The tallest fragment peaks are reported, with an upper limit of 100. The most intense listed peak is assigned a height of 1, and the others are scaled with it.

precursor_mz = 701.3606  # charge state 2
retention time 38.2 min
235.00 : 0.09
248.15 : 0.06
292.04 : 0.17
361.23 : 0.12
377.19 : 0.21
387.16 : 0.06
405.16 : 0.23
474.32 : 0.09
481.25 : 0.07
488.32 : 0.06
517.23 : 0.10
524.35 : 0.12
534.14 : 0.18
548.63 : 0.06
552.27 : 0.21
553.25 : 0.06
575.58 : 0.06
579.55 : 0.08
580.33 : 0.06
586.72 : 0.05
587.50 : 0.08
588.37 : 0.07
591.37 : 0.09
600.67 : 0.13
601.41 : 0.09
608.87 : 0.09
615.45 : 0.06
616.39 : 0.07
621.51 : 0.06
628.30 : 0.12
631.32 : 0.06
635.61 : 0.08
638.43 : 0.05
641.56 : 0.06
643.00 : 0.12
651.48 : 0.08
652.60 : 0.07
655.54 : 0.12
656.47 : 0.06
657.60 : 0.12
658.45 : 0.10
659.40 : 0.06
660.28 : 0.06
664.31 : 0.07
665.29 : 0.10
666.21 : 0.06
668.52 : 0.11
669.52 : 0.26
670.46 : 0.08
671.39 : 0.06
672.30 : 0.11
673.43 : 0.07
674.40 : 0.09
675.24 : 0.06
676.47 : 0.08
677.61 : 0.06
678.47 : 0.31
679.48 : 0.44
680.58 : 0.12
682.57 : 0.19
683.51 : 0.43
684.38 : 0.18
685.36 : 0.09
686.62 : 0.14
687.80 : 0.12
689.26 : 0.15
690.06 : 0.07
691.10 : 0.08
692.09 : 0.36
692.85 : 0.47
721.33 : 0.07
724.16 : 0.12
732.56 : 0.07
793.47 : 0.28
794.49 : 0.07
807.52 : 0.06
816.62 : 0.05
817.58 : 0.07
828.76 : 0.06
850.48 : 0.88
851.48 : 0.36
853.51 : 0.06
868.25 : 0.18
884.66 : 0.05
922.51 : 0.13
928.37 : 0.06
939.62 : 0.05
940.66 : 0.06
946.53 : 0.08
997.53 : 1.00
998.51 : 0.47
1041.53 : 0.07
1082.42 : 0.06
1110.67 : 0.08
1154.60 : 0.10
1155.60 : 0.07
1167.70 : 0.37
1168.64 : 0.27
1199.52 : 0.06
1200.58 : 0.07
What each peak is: 248.15 [y2] | 361.23 [y3] | 474.32 [y4] | 621.51 [y5] | 678.47 [y6] | 793.47 [y7] | 850.48 [y8] | 997.53 [y9] | 1110.67 [y10] | 1167.70 [y11] | 235.00 [b2] | 292.04 [b3] | 405.16 [b4] | 552.27 [b5] | 724.16 [b7] | 928.37 [b9] | 1041.53 [b10] | 1154.60 [b11] | 387.16 [b4-H2O] | 591.37 [b6-H2O] | 377.19 [a4] | 524.35 [a5] | 692.85 [precursor-H2O++] | 553.25 [b5 13C] | 794.49 [y7 13C] | 851.48 [y8 13C] | 998.51 [y9 13C] | 1155.60 [b11 13C] | 1168.64 [y11 13C]
Ranked matches:
* SM[Oxidation]GLFGN[Deamidated]GFLLTK | firm
Formula: C64H100N14O19S | Error: +4.0 ppm | Explained intensity: 47% | Cleavages seen: 10 of 12 | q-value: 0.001 | Source protein: Carboxylic ester hydrolase LipN (lipN, P95125) | Order taken from the database: S1-M2, T12-K13

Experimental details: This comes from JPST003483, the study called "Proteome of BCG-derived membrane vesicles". The sample was taken from Mycobacterium tuberculosis variant bovis BCG. Recorded for this sample: strain: BCG; material: membrane vesicles; extract: SDS-PAGE in-gel tryptic digest. The digestion used trypsin. Data acquired on LTQ Orbitrap Velos Pro. Low-resolution MS/MS; allow 0.5 m/z on fragment masses.